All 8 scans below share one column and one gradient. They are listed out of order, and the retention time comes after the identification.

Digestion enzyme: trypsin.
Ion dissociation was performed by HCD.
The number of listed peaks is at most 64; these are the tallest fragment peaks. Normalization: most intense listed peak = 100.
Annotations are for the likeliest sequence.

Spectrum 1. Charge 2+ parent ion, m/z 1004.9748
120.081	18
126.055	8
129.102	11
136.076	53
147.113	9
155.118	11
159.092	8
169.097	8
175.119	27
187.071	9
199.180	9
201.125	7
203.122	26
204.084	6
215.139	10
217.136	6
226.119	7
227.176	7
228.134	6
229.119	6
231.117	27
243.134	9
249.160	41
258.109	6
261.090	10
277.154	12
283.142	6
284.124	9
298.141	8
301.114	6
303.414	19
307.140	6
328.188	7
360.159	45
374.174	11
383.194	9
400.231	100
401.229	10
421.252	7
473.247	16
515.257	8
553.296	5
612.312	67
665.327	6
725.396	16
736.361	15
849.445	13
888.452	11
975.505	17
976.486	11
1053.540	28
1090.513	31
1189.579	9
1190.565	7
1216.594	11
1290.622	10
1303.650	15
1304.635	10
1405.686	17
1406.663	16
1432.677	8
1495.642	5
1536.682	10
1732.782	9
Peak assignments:
y1 175.12
y3 421.25
y5 665.33
y6 736.36
y7 849.45
y9 1053.54
y10 1216.59
y11 1303.65
y12 1432.68
y16 1732.78
b2 277.15
a2 249.16
int(IGG) 228.13
int(GGGE) 301.11
F immonium 120.08
Y immonium 136.08
Putative peptide: YIGGGEESYGFLAEDFVR
How sure: confident, 99%
RT: 87.5 min

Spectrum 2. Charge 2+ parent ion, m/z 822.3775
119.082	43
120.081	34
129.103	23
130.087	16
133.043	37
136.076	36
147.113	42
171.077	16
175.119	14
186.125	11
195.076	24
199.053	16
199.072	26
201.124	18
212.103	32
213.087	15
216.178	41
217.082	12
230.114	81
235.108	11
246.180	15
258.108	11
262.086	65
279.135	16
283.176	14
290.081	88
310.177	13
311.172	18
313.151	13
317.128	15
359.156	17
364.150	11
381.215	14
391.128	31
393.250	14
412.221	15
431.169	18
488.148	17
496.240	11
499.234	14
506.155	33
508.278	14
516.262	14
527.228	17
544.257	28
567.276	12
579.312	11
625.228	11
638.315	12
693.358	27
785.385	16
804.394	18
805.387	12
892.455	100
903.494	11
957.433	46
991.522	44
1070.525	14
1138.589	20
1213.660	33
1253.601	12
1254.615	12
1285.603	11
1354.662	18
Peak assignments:
y1 147.11
y2 246.18
y3 393.25
y4 508.28
y5 579.31
y6 693.36
y8 892.46
y9 991.52
y10 1138.59
y12 1354.66
b2 290.08
b3 391.13
b4 506.16
y1-H2O 129.10
y1-NH3 130.09
y7-NH3 804.39
b4-H2O 488.15
a1 133.04
a2 262.09
int(TD-H2O) 199.07
int(TD) 217.08
int(TDF) 364.15
F immonium 120.08
Putative peptide: C(+57.02)ETDFVAQNADFVK
How sure: confident, 99%
RT: 58.1 min

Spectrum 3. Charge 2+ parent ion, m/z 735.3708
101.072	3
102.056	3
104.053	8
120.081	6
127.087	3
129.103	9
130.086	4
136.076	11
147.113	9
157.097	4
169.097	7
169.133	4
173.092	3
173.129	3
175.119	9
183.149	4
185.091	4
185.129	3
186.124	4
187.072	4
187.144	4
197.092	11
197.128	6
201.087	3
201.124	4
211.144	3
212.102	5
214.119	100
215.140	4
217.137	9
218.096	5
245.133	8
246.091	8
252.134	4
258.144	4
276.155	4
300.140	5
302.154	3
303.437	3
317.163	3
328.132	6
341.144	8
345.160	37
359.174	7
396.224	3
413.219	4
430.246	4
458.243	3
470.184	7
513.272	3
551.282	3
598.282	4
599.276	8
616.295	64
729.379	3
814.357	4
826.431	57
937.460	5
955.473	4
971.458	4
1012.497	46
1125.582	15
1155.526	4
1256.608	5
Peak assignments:
y1 147.11
y2 276.16
y5 616.30
y6 729.38
y7 826.43
y8 955.47
y9 1012.50
y10 1125.58
b2 214.12
b3 345.16
b4 458.24
y1-H2O 129.10
y1-NH3 130.09
y2-H2O 258.14
y5-H2O 598.28
y8-H2O 937.46
b2-NH3 197.09
b3-NH3 328.13
a2 186.12
a3 317.16
a4 430.25
int(PL-CO) 183.15
int(GE) 187.07
int(PL) 211.14
int(PN) 212.10
int(ML-CO) 217.14
int(NM-CO) 218.10
int(ML) 245.13
int(NM) 246.09
int(MLG) 302.15
int(PNE) 341.14
int(NML) 359.17
int(PLPNE) 551.28
E immonium 102.06
M immonium 104.05
Putative peptide: VNMLGEPLPNEEK
How sure: confident, 99%
RT: 54.3 min

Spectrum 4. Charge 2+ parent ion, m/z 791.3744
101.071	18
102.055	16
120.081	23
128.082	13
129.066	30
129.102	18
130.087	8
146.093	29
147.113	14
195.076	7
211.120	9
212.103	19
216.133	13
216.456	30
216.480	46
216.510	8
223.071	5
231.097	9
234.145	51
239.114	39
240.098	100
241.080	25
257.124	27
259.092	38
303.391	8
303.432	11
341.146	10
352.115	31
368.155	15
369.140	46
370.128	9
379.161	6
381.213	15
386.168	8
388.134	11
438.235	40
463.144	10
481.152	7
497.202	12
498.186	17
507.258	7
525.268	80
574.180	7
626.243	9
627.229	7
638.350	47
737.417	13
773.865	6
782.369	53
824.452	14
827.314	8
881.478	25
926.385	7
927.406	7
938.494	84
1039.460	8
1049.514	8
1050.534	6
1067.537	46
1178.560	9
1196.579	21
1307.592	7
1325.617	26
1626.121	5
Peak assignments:
y1 147.11
y2 234.15
y3 381.21
y4 438.24
y5 525.27
y6 638.35
y7 737.42
y8 824.45
y9 881.48
y10 938.49
y11 1067.54
y12 1196.58
y13 1325.62
b2 257.12
b3 386.17
y1-H2O 129.10
y1-NH3 130.09
y2-H2O 216.13
y5-H2O 507.26
y12-H2O 1178.56
b2-H2O 239.11
b2-NH3 240.10
b3-H2O 368.16
b3-NH3 369.14
b4-H2O 497.20
b4-NH3 498.19
b5-H2O 626.24
b5-NH3 627.23
b8-H2O 827.31
b9-H2O 926.39
b10-H2O 1039.46
a1 101.07
precursor-H2O++ 782.37
int(EE-CO) 231.10
int(EE-H2O) 241.08
int(EE) 259.09
int(SGFS) 379.16
int(EEE) 388.13
E immonium 102.06
F immonium 120.08
Putative peptide: QQEEEGGSVLSGFSK
How sure: confident, 99%
RT: 50.4 min

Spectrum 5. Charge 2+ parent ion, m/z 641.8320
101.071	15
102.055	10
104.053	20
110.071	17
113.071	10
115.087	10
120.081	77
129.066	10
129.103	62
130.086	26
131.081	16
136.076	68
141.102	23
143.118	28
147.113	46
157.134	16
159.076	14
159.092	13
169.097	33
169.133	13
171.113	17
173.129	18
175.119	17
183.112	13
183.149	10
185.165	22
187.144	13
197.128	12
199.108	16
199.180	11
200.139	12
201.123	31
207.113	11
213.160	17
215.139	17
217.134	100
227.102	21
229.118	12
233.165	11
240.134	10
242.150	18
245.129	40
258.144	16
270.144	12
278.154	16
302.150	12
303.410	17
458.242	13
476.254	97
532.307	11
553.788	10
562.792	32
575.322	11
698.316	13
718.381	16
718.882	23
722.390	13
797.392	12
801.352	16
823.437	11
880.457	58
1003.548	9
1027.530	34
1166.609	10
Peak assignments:
y1 147.11
y2 278.15
y4 476.25
y5 575.32
y6 722.39
y7 823.44
y8 880.46
y9 1027.53
y10++ 562.79
b2 159.08
y1-H2O 129.10
y1-NH3 130.09
y4-H2O 458.24
y10-H2O++ 553.79
a2 131.08
int(PFG) 302.15
M immonium 104.05
F immonium 120.08
Putative peptide: GTPFGTFVPTMK
How sure: confident, 99%
RT: 73.7 min

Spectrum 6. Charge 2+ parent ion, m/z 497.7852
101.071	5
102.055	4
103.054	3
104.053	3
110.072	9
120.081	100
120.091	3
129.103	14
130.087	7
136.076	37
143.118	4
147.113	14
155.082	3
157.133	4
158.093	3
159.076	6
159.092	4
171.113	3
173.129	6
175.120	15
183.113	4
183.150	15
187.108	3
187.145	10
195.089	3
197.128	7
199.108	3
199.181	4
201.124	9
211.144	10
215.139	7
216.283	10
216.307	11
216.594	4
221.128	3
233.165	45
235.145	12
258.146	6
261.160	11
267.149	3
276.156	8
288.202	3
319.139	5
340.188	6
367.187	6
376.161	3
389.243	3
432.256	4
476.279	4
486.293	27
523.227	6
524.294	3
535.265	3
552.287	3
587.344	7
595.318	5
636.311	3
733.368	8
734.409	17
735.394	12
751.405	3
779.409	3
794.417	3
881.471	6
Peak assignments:
y1 147.11
y2 276.16
y3 389.24
y4 486.29
y5 587.34
y6 734.41
y7 881.47
b2 261.16
y1-H2O 129.10
y1-NH3 130.09
y2-H2O 258.15
a2 233.17
int(TP-CO) 171.11
int(PI-CO) 183.15
int(TP) 199.11
int(PI) 211.14
int(PIE) 340.19
E immonium 102.06
F immonium 120.08
Putative peptide: LFFTPIEK
How sure: confident, 99%
RT: 68.1 min

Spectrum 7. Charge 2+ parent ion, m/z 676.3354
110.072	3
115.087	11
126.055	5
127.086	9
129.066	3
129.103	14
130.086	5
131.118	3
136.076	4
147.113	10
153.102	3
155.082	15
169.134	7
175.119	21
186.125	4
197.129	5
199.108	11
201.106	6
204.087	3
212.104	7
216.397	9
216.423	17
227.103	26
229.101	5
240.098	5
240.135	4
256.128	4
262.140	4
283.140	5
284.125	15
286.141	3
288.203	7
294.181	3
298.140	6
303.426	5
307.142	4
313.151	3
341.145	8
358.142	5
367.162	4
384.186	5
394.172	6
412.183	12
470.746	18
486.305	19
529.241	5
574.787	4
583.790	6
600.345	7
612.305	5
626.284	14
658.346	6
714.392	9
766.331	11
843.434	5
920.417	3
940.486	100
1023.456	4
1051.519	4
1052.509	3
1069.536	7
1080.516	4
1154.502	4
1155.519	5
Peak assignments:
y1 175.12
y2 288.20
y4 486.31
y5 600.35
y6 714.39
y7 843.43
y8 940.49
y8++ 470.75
y9 1069.54
y10++ 583.79
y11++ 612.31
b2 129.07
b4 283.14
b5 412.18
y9-H2O 1051.52
y9-NH3 1052.51
y10-H2O++ 574.79
b5-H2O 394.17
a5 384.19
int(GP-CO) 127.09
int(GP) 155.08
int(PT) 199.11
int(NP) 212.10
int(PE) 227.10
int(GPE) 284.13
int(NPT) 313.15
int(PEN) 341.15
Putative peptide: AGGPEPENNPTLR
How sure: confident, 99%
RT: 27.5 min

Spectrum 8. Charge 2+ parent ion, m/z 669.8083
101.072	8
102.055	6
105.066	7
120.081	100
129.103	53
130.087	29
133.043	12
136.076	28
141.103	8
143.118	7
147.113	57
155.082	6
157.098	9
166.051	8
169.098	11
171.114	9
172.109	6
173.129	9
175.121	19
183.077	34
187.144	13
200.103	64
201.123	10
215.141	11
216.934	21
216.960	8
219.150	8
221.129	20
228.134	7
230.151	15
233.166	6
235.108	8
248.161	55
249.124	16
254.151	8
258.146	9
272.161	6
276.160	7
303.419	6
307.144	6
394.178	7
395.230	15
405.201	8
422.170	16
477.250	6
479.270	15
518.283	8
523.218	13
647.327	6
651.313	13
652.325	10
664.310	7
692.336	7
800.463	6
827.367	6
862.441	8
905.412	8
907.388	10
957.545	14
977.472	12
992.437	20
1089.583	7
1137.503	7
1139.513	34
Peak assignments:
y1 147.11
y2 276.16
y3 405.20
y4 518.28
y5 647.33
y7 905.41
y8 992.44
y9 1139.51
b2 200.10
y1-H2O 129.10
y1-NH3 130.09
y2-H2O 258.15
b2-NH3 183.08
a2 172.11
Q immonium 101.07
E immonium 102.06
F immonium 120.08
Putative peptide: AQFSEEELEEK
How sure: confident, 99%
RT: 40.5 min